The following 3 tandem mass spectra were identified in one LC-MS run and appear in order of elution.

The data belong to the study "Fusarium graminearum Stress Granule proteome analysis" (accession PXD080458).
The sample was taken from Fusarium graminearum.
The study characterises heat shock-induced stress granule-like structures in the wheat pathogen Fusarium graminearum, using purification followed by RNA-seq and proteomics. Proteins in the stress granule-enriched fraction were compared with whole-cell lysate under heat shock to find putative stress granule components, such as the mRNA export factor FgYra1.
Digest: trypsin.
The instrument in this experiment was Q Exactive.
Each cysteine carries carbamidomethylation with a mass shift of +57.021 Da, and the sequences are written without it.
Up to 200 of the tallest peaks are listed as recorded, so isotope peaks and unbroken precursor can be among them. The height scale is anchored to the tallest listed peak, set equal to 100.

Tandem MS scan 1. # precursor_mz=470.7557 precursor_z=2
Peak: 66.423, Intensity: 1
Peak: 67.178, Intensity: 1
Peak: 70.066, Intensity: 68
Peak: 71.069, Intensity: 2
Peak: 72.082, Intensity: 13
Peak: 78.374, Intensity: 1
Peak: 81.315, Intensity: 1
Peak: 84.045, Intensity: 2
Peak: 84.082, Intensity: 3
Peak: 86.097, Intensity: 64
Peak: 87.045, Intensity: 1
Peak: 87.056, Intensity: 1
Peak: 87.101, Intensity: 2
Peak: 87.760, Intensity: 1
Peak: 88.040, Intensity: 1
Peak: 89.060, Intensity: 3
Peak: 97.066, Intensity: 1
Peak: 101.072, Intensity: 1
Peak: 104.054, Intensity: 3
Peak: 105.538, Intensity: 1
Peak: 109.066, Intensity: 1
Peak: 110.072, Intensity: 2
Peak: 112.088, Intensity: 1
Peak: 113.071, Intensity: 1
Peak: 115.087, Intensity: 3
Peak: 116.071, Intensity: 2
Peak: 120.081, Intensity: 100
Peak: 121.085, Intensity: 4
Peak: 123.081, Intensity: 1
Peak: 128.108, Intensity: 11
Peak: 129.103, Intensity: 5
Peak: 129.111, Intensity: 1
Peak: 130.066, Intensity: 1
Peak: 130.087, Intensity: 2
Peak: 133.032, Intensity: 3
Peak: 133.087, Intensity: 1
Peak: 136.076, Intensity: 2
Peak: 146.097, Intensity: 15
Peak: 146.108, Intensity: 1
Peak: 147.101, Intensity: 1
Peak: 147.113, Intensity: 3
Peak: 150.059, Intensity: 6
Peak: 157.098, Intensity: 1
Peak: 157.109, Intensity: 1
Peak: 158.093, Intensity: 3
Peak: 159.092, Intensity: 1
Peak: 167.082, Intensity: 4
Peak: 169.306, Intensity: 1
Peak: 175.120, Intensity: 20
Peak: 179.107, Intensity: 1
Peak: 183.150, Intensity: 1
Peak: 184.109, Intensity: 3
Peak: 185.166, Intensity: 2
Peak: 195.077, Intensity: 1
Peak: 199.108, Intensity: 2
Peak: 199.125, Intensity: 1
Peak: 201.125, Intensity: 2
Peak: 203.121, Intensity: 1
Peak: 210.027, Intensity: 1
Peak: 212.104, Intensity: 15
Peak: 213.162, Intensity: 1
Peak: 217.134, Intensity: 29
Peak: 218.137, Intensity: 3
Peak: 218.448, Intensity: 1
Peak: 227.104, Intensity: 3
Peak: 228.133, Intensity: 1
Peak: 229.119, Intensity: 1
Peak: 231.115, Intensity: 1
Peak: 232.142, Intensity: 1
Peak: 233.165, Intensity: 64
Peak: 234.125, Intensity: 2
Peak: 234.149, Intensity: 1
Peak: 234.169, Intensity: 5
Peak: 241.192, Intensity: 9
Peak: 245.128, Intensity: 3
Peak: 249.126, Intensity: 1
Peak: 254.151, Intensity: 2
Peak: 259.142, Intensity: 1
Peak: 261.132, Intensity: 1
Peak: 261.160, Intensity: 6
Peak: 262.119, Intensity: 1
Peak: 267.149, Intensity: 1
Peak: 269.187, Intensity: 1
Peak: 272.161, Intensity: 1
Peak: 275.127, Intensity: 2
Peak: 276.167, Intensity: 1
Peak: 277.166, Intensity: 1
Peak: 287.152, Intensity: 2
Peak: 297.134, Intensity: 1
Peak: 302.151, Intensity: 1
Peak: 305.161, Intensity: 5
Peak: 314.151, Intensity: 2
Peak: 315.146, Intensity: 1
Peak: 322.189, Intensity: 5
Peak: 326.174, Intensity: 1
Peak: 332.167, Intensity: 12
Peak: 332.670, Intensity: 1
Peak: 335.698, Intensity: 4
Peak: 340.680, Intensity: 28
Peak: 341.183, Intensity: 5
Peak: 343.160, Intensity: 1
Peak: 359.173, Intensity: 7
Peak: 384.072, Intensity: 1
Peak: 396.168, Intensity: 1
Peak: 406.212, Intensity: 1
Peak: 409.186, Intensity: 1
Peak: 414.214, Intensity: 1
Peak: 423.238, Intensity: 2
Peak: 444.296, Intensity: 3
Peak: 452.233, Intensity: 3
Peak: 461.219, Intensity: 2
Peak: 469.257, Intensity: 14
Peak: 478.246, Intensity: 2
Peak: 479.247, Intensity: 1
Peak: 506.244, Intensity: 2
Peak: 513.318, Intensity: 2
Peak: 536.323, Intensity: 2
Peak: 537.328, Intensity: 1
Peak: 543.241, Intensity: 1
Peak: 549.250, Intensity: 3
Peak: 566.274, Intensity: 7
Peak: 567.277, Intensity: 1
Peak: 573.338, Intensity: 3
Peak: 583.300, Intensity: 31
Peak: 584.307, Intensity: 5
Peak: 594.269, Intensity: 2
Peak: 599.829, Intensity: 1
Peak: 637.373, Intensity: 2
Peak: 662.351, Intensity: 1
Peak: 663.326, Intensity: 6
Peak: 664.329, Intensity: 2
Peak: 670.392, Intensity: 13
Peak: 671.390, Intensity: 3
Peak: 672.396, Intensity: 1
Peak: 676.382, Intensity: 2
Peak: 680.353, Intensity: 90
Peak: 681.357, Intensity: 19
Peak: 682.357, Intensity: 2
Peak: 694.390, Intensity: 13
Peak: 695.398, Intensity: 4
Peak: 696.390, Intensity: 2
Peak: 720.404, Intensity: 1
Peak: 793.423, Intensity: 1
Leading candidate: FLPNFFR (prob. 98%)
Modified residues: none | Elemental formula: C48H65N11O9 | Intensity explained: 68% | Cleavages seen: 4 of 6 | Protein match: tRNA (guanine-N(7)-)-methyltransferase (TRM8, A0A2H3GN21) | Precursor neutral mass: 939.497 Da
Fragment matches:
70.07  imm(P)
71.07  imm(P) iso1
86.10  imm(L/I)
87.06  imm(N)
87.10  imm(L/I) iso1
112.09  imm(R-NH3)
120.08  imm(F)
121.09  imm(F) iso1
157.11  y1-H2O+
158.09  y1-NH3+
175.12  y1+
184.11  int(PN-CO)
212.10  int(PN)
233.17  a2+
234.13  int(NF-CO)
234.17  a2+ iso1
261.16  b2+
262.12  int(NF)
305.16  y2-NH3+
322.19  y2+
332.17  y5-NH3++
332.67  y5-NH3++ iso1
340.68  y5++
341.18  y5++ iso1
359.17  int(PNF)
409.19  int(NFF)
452.23  y3-NH3+
506.24  int(PNFF)
566.27  y4-NH3+
567.28  y4-NH3+ iso1
583.30  y4+
584.31  y4+ iso1
663.33  y5-NH3+
664.33  y5-NH3+ iso1
680.35  y5+
681.36  y5+ iso1
682.36  y5+ iso2

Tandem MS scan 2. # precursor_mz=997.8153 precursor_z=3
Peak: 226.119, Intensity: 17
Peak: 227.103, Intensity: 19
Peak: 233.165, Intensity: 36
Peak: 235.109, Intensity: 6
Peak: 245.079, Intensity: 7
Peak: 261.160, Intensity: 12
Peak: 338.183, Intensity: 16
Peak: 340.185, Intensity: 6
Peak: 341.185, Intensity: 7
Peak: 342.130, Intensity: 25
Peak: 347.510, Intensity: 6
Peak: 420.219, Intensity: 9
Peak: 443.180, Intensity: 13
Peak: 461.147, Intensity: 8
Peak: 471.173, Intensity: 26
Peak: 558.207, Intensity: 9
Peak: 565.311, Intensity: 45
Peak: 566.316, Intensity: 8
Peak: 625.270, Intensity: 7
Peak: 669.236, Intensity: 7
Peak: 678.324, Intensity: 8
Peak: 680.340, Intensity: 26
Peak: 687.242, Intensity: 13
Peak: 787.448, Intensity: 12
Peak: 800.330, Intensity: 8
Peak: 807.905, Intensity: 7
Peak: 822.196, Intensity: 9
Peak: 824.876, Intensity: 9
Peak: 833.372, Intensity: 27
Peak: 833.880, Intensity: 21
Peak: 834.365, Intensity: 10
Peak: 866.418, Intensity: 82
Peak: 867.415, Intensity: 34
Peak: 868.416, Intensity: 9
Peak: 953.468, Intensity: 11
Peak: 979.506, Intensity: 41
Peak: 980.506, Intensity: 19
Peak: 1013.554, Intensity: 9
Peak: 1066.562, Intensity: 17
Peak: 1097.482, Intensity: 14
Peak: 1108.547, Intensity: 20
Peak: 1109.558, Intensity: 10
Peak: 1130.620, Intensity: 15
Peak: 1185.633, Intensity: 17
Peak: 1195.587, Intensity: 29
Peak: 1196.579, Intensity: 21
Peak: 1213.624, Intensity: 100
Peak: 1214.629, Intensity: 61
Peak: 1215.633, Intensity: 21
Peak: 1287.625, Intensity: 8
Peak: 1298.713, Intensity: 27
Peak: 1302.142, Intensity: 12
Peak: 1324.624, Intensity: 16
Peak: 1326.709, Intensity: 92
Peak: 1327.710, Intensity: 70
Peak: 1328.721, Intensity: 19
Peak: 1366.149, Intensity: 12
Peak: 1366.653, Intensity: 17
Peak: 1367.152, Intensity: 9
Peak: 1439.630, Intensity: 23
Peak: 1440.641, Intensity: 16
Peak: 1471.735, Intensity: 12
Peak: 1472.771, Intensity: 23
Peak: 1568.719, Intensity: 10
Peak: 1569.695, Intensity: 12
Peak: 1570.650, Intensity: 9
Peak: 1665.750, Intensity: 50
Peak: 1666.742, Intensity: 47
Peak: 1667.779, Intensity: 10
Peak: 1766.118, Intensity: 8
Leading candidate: FLEAGLRPEAEIPEDESEIWDNLYR (prob. 99%)
Modified residues: none | Elemental formula: C134H199N33O45 | Intensity explained: 79% | Cleavages seen: 14 of 24 | Protein match: Pre-rRNA-processing protein (FUG_LOCUS527, A0A2H3G8J1) | Precursor neutral mass: 2990.424 Da
Fragment matches:
227.10  int(PE)
233.17  a2+
245.08  int(ED)
261.16  b2+
338.18  y2+
340.19  int(EIP)
342.13  int(PED)
471.17  int(PEDE)
558.21  int(PEDES)
565.31  y4+
566.32  y4+ iso1
680.34  y5+
787.45  b7+
833.37  y13++
833.88  y13++ iso1
866.42  y6+
867.42  y6+ iso1
868.42  y6+ iso2
979.51  y7+
980.51  y7+ iso1
1013.55  b9+
1066.56  b10-H2O+
1108.55  y8+
1109.56  y8+ iso1
1185.63  a11+
1195.59  y9+
1213.62  b11+
1214.63  b11+ iso1
1215.63  b11+ iso2
1298.71  a12+
1324.62  y10+
1326.71  b12+
1327.71  b12+ iso1
1328.72  b12+ iso2
1366.15  y23++
1366.65  y23++ iso1
1367.15  y23++ iso2
1439.63  y11+
1440.64  y11+ iso1
1665.75  y13+
1666.74  y13+ iso1

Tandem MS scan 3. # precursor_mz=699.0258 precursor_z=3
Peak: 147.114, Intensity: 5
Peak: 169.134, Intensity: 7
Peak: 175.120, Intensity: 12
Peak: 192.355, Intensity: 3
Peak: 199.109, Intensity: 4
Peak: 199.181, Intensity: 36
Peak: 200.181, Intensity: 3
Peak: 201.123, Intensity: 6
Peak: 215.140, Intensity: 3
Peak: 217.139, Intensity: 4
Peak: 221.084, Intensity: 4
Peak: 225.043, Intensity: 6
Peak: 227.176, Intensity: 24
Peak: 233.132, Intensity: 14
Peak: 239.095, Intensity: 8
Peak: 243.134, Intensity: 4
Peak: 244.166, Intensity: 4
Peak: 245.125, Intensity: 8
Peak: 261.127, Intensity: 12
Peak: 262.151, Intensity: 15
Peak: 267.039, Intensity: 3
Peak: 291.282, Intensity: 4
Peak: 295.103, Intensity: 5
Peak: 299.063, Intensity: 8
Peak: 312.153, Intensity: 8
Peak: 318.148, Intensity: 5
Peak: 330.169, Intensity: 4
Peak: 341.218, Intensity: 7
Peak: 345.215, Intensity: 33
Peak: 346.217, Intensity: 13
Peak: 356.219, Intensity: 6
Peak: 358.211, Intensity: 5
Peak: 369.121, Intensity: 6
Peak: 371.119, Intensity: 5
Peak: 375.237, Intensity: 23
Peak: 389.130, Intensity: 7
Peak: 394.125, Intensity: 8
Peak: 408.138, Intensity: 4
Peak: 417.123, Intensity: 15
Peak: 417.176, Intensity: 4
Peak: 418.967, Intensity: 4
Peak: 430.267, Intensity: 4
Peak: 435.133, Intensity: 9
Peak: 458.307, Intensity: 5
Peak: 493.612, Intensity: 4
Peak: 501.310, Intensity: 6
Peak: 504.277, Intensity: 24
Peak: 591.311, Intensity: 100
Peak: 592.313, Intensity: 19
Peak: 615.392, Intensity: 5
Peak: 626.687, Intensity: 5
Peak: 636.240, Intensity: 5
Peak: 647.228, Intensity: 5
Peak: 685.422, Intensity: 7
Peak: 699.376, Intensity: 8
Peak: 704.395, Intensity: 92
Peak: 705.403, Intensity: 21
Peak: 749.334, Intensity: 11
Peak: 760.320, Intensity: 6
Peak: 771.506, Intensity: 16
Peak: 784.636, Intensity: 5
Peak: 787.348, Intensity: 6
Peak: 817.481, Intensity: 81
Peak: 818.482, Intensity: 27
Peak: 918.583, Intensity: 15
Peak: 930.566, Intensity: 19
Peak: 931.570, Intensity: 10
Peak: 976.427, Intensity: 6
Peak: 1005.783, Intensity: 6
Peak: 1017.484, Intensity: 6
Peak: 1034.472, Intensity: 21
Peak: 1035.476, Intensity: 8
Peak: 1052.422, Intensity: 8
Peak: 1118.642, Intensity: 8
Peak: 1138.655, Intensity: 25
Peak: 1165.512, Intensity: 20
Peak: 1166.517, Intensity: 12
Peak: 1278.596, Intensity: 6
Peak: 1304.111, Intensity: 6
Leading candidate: LLEYDDIDGMILLSELSR (prob. 99%)
Modified residues: none | Elemental formula: C92H151N21O32S | Intensity explained: 62% | Cleavages seen: 12 of 17 | Protein match: Eukaryotic translation initiation factor 2 subunit alpha (FUG_LOCUS356207, A0A2H3FK64) | Precursor neutral mass: 2094.056 Da
Fragment matches:
175.12  y1+
199.18  a2+
201.12  int(LS)
215.14  int(LE-CO)
227.18  b2+
243.13  int(LE)
245.13  y2-NH3+
262.15  y2+
330.17  int(LSE)
356.22  b3+
358.21  y3-NH3+
375.24  y3+
394.13  int(YDD)
504.28  y4+
591.31  y5+
592.31  y5+ iso1
704.40  y6+
705.40  y6+ iso1
749.33  b6+
817.48  y7+
818.48  y7+ iso1
930.57  y8+
931.57  y8+ iso1
1034.47  b9+
1035.48  b9+ iso1
1165.51  b10+
1166.52  b10+ iso1
1278.60  b11+